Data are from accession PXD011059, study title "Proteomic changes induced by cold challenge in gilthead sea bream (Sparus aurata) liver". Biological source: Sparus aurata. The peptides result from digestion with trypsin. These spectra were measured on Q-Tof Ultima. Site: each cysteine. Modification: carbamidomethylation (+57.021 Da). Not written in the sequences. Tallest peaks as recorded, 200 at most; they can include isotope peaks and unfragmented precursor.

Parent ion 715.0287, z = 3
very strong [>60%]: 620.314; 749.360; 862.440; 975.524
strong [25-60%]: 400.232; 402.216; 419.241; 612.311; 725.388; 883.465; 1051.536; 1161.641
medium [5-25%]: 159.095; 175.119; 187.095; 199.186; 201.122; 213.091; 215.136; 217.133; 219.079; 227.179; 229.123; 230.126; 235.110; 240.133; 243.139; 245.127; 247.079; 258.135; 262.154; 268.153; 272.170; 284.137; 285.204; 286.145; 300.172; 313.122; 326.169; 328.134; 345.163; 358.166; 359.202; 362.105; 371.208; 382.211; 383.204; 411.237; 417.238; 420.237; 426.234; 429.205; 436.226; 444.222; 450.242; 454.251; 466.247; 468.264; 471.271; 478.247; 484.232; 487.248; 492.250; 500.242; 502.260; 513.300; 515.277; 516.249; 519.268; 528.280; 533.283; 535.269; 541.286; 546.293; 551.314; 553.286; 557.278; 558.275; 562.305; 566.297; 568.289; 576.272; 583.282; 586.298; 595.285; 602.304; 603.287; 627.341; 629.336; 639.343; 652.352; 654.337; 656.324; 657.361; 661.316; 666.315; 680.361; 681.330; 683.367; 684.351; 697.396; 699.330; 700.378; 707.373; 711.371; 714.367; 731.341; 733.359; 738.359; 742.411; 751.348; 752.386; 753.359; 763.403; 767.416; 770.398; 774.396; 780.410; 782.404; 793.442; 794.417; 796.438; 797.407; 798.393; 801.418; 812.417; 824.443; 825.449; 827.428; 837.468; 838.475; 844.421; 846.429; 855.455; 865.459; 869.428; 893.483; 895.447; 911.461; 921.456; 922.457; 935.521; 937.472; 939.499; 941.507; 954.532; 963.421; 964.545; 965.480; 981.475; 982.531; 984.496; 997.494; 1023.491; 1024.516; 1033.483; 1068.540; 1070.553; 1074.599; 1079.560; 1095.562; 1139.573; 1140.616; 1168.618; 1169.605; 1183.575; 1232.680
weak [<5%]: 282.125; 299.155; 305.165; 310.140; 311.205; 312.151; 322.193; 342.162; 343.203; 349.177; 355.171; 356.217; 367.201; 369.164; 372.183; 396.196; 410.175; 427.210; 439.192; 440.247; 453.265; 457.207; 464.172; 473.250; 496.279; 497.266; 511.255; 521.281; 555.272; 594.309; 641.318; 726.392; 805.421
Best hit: RKDPDLWASVLLESNPFR - 99%
Modifications: none
Mass error: -27.0 ppm
Protein match: Clathrin heavy chain (cltca, A0A671V0B5)
Organism: Sparus aurata
Residues the ladder does not order: R1-K2, P4-D5
Peaks accounted for: y1 = 175.119; y2 = 322.193; y3 = 419.241; y4 = 533.283; y5 = 620.314; y6 = 749.360; y7 = 862.440; y8 = 975.524; y9 = 1074.599; y10 = 1161.641; y11 = 1232.680; b2 = 285.204; b3 = 400.232; b5 = 612.311; b6 = 725.388; b7 = 911.461; b8 = 982.531; b9(2+) = 535.269; b10 = 1168.618; y2-NH3 = 305.165; y3-NH3 = 402.216; y4-H2O = 515.277; y4-NH3 = 516.249; y5-H2O = 602.304; y5-NH3 = 603.287; y6-H2O = 731.341; y7-H2O = 844.421; y16-NH3(2+) = 921.456; b3-NH3 = 383.204; b5-H2O = 594.309; b5-NH3 = 595.285; b6-H2O = 707.373; b8-NH3 = 965.480; b9-H2O = 1051.536; b14-NH3(2+) = 797.407; a6 = 697.396; a10 = 1140.616; int(PF-CO) = 217.133; int(PF) = 245.127; int(LW) = 300.172; int(PDL) = 326.169; int(LLE) = 356.217; int(LWA) = 371.208; int(WASV) = 444.222; immonium W = 159.095; b6 M+1 = 726.392